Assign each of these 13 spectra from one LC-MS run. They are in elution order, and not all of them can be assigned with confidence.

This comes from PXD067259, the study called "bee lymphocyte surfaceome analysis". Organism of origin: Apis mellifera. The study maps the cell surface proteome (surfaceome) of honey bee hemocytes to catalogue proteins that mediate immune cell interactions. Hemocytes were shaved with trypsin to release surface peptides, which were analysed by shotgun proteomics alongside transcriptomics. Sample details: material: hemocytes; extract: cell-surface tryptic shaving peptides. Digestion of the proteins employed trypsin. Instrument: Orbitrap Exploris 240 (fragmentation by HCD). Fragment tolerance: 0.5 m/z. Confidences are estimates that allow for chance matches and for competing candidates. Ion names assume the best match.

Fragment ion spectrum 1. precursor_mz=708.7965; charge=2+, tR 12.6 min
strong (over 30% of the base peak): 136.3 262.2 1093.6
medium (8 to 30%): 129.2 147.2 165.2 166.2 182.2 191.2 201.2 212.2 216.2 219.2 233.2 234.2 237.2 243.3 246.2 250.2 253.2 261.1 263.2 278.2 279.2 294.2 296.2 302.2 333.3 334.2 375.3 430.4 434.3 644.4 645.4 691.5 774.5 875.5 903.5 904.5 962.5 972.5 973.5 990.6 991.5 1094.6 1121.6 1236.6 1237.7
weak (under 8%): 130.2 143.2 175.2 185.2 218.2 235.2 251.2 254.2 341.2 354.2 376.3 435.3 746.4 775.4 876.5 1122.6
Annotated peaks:
  165.2 y1-NH3
  182.2 y1
  250.2 a2
  261.1 b2-NH3
  278.2 b2
  279.2 y2-NH3
  296.2 y2
  434.3 b3
  435.3 b3 iso1
  645.4 b5
  746.4 a6
  774.5 b6
  775.4 b6 iso1
  875.5 a7
  903.5 b7
  904.5 b7 iso1
  962.5 a8
  972.5 b8-H2O
  990.6 b8
  991.5 b8 iso1
  1093.6 a9
  1121.6 b9
  1236.6 y10-NH3
  1237.7 y10-NH3 iso1
Likeliest peptide: YNRPNEESMNY
Est. probability: 0.99
Precursor mass error: +0.6 ppm
Bond coverage: 8 of 10

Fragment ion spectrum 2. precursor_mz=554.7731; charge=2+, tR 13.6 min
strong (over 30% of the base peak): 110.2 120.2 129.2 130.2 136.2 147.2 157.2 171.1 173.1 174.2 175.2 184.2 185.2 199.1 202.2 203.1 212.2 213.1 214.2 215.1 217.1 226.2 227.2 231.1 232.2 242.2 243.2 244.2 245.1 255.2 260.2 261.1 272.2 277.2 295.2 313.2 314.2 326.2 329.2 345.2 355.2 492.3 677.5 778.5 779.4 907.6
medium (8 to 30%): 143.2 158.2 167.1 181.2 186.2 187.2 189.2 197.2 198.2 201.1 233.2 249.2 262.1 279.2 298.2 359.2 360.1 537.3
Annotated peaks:
  120.2 imm(F)
  157.2 y1-H2O
  175.2 y1
  184.2 b2-H2O
  202.2 b2
  214.2 y2-H2O
  232.2 y2
  313.2 b3-H2O
  345.2 y3
  492.3 y4
  677.5 y6
  778.5 y7
  779.4 y7 iso1
  907.6 y8
Likeliest peptide: NSETGQFLGR
Est. probability: 0.99
Precursor mass error: +0.7 ppm
Bond coverage: 7 of 9

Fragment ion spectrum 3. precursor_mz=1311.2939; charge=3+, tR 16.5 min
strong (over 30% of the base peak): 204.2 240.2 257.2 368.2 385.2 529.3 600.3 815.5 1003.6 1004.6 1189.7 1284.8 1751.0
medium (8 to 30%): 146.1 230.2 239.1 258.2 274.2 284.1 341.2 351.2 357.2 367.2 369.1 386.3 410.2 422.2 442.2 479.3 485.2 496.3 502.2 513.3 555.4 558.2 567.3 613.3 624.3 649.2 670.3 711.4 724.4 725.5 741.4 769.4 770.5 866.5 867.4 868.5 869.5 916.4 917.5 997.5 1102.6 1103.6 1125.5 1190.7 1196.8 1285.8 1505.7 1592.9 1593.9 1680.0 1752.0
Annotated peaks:
  284.1 y2
  341.2 y3
  357.2 b3
  442.2 y4
  485.2 b4
  529.3 y5
  600.3 y6
  613.3 b5
  711.4 y7-NH3
  724.4 b6-NH3
  741.4 b6
  815.5 y8
  869.5 b7
  997.5 b8
  1003.6 y10
  1004.6 y10 iso1
  1102.6 y11
  1125.5 b9
  1189.7 y12
  1190.7 y12 iso1
  1196.8 b10
  1505.7 y15
  1592.9 y16
  1680.0 y17
  1751.0 y18
  1752.0 y18 iso1
Likeliest peptide: VEQQQQQQQAVVSDQQQTVASSSTQSVSTSQASTGHK at M+1
Est. probability: 0.98
Bond coverage: 21 of 36

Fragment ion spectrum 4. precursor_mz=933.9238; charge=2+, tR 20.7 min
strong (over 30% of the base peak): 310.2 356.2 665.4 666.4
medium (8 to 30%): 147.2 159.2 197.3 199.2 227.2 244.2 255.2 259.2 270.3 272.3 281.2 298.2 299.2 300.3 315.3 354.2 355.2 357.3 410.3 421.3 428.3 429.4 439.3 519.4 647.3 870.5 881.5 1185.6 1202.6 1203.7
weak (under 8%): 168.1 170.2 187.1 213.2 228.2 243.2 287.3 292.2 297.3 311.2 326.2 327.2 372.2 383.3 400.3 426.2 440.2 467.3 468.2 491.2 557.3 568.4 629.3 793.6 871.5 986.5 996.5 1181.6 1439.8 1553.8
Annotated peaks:
  147.2 y1
  159.2 imm(W)
  287.3 a2
  292.2 y2-H2O
  297.3 b2-H2O
  298.2 b2-NH3
  310.2 y2
  315.3 b2
  400.3 a3
  410.3 b3-H2O
  421.3 y3-H2O
  428.3 b3
  439.3 y3
  557.3 b4
  568.4 y4
  647.3 y5-H2O
  665.4 y5
  666.4 y5 iso1
  871.5 b7
  881.5 y7
  986.5 b8
  996.5 y8
  1181.6 y10
  1185.6 b10-NH3
  1202.6 b10
  1203.7 b10 iso1
Likeliest peptide: KWLEENADTDPEEYK
Est. probability: 0.99
Precursor mass error: +0.6 ppm
Bond coverage: 11 of 14

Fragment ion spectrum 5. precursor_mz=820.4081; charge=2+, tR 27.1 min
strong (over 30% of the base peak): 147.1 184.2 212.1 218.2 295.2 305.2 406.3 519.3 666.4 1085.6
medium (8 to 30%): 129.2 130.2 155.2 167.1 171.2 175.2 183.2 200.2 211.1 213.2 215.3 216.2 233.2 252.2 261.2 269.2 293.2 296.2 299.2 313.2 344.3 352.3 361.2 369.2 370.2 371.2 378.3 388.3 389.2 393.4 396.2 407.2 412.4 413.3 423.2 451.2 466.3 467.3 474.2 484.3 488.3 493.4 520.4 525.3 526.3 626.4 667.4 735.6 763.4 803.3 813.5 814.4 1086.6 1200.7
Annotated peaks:
  129.2 b2 or y1-H2O
  147.1 y1
  200.2 y2-H2O
  218.2 y2
  305.2 y3
  388.3 y4-H2O
  389.2 y4-NH3
  406.3 y4
  407.2 y4 iso1
  423.2 b5-H2O
  519.3 y5
  520.4 y5 iso1
  666.4 y6
  813.5 y7
  1085.6 y10
  1086.6 y10 iso1
Likeliest peptide: AGPNTNGSQFFITSAK
Est. probability: 0.99
Precursor mass error: +0.9 ppm
Bond coverage: 8 of 15

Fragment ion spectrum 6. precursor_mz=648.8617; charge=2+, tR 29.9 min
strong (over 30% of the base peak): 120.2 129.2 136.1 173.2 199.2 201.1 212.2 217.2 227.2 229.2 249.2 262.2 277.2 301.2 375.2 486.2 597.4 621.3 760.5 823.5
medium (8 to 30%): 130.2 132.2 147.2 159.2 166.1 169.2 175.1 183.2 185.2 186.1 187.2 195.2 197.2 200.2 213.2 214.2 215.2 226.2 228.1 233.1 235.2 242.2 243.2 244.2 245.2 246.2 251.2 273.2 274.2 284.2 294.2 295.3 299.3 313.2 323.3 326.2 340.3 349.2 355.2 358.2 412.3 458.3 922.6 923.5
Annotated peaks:
  132.2 y1
  214.2 a2
  242.2 b2
  246.2 y2
  355.2 b3
  358.2 y3-NH3
  375.2 y3
  412.3 b4
  597.4 b6
  823.5 b8
  922.6 b9
Likeliest peptide: KLLGNAPEVENI
Est. probability: 0.90
Precursor mass error: +0.3 ppm
Bond coverage: 8 of 11

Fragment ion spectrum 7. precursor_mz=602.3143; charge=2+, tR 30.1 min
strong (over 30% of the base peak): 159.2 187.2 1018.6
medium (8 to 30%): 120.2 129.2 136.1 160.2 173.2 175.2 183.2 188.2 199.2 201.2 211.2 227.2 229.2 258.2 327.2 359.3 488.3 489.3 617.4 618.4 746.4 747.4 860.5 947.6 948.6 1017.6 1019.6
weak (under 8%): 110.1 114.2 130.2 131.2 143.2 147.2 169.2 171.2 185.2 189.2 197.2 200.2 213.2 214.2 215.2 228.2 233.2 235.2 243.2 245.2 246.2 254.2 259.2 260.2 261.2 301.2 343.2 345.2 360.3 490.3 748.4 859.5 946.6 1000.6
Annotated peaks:
  159.2 a2
  169.2 b2-H2O
  175.2 y1
  187.2 b2
  229.2 y2-NH3
  246.2 y2
  258.2 b3
  327.2 b4-H2O
  345.2 b4
  359.3 y3
  488.3 y4
  617.4 y5
  746.4 y6
  859.5 y7
  946.6 y8
  1000.6 y9-NH3
  1017.6 y9
Likeliest peptide: SVASLEEELAR
Est. probability: 0.99
Precursor mass error: -0.2 ppm
Bond coverage: 9 of 10

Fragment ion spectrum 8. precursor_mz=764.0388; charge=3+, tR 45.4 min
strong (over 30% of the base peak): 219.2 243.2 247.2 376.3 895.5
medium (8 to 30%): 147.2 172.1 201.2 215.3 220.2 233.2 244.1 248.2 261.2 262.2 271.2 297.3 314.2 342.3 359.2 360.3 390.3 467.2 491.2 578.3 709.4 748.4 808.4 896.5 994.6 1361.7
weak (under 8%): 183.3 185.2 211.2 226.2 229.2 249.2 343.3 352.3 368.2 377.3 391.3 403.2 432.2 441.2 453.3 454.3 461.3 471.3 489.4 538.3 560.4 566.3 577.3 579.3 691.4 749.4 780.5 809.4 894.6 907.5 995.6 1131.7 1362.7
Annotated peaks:
  147.2 y1
  219.2 a2
  229.2 b2-H2O
  247.2 b2
  262.2 y2
  342.3 b3-H2O
  359.2 y3-NH3
  360.3 b3
  376.3 y3
  377.3 y3 iso1
  461.3 a4
  471.3 b4-H2O
  489.4 b4
  491.2 y4
  566.3 y10 2+
  578.3 y5
  579.3 y5 iso1
  691.4 y6
  748.4 y7
  749.4 y7 iso1
  895.5 y8
  896.5 y8 iso1
  994.6 y9
  995.6 y9 iso1
  1131.7 y10
  1361.7 y12
  1362.7 y12 iso1
Likeliest peptide: VFLEVGNAVDDHVFGISN[Deamidated]NDK
Est. probability: 0.70
Runners-up: VFLEVGNAVDDHVFGISNN[Deamidated]DK - 0.30
Localization is not certain.

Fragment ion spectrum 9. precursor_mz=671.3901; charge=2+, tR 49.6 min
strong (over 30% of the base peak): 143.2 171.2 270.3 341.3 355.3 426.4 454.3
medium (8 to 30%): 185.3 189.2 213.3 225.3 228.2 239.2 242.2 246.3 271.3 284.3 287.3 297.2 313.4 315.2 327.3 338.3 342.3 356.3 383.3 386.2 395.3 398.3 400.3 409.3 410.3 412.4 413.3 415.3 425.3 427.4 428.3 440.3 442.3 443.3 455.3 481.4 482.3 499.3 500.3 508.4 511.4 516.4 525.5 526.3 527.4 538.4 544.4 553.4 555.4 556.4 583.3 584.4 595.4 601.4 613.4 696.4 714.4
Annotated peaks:
  143.2 a2
  171.2 b2
  189.2 y2
  228.2 y3-H2O
  242.2 a3
  246.3 y3
  270.3 b3
  341.3 b4
  398.3 y5-H2O
  426.4 a5
  454.3 b5
  455.3 b5 iso1
  525.5 a6
  553.4 b6
  613.4 y8-H2O
Likeliest peptide: GLVALVTGGASGLGLG
Est. probability: 0.85
Precursor mass error: -0.5 ppm
Bond coverage: 7 of 15

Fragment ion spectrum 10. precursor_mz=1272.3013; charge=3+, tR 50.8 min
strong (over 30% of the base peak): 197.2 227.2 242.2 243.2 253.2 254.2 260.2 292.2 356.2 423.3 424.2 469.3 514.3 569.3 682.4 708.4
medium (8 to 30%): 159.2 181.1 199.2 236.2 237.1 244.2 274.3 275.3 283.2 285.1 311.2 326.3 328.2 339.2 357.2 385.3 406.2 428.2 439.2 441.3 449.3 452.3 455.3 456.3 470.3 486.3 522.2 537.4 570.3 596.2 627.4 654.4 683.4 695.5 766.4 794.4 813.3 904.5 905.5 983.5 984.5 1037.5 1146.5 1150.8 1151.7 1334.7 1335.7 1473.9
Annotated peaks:
  159.2 imm(W)
  199.2 a2
  227.2 b2
  242.2 y2-H2O
  243.2 y2-NH3
  260.2 y2
  406.2 y3-NH3
  423.3 y3
  441.3 a5
  452.3 b5-NH3
  469.3 b5
  570.3 y4
  695.5 b7
  766.4 y6
  794.4 b8
  1037.5 b10
  1150.8 b11
  1151.7 b11 iso1
  1473.9 y13
Likeliest peptide: LLGNAPEVENIWDYTPSSLELGEVAVHDPVFYQL
Est. probability: 0.90
Precursor mass error: +1.1 ppm
Bond coverage: 11 of 33

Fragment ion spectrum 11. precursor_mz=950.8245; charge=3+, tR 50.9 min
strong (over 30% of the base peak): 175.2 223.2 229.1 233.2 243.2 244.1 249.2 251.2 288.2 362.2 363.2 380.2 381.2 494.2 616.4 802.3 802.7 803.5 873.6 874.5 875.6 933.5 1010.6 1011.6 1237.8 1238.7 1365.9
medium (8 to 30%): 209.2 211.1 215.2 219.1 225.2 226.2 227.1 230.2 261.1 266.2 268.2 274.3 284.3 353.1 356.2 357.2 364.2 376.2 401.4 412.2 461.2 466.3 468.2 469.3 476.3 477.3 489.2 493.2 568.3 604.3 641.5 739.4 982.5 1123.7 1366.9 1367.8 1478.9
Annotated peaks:
  175.2 y1
  226.2 b2-H2O
  227.1 b2-NH3
  288.2 y2
  381.2 b3
  401.4 y3
  466.3 a4
  476.3 b4-H2O
  494.2 b4
  616.4 y5
  802.7 y7
  873.6 y8
  874.5 y8 iso1
  982.5 b8
  1010.6 y9
  1123.7 y10
  1237.8 y11
  1238.7 y11 iso1
  1365.9 y12
  1366.9 y12 iso1
  1478.9 y13
Likeliest peptide: N[Deamidated]QHLFVELDQFIQNLHAGENTIIR
Est. probability: 0.75
Runners-up: NQ[Deamidated]HLFVELDQFIQNLHAGENTIIR - 0.20
Localization is not certain.

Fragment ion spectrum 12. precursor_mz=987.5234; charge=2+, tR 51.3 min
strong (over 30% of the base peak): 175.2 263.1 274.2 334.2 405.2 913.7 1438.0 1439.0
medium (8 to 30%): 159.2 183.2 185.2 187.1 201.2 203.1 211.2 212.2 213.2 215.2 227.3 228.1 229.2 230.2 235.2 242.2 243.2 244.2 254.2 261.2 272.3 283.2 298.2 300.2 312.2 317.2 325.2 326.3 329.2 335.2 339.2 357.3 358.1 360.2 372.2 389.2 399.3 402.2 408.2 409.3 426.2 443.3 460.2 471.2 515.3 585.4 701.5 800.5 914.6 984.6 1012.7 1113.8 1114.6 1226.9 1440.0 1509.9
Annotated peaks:
  175.2 y1
  228.1 y2-H2O
  229.2 y2-NH3
  235.2 a2
  263.1 b2
  334.2 b3
  402.2 y4
  515.3 y5
  701.5 y7
  800.5 y8
  913.7 y9
  914.6 y9 iso1
  1012.7 y10
  1113.8 y11
  1114.6 y11 iso1
  1226.9 y12
  1438.0 y14
  1439.0 y14 iso1
Likeliest peptide: MMAMAPNLTVLVGELVGAR at M+1
Est. probability: 0.98
Bond coverage: 12 of 18

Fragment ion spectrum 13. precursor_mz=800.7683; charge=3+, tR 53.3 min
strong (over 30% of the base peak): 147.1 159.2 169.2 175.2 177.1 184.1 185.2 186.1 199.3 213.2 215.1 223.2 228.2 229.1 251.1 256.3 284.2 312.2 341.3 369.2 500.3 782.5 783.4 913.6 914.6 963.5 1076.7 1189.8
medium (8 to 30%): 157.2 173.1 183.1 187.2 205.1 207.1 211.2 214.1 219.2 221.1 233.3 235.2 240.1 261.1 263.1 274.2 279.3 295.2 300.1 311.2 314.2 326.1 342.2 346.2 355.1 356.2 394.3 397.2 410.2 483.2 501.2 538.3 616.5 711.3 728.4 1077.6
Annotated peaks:
  157.2 y1-H2O
  175.2 y1
  213.2 b2
  256.3 y2-H2O
  274.2 y2
  341.3 b3
  500.3 y4
  728.4 y6
  913.6 y8
  914.6 y8 iso1
  1076.7 y9
  1077.6 y9 iso1
  1189.8 y10
Likeliest peptide: IVQGNGDSVNVQLYGQLDLLVR
Est. probability: 0.90
Precursor mass error: +0.9 ppm
Bond coverage: 9 of 21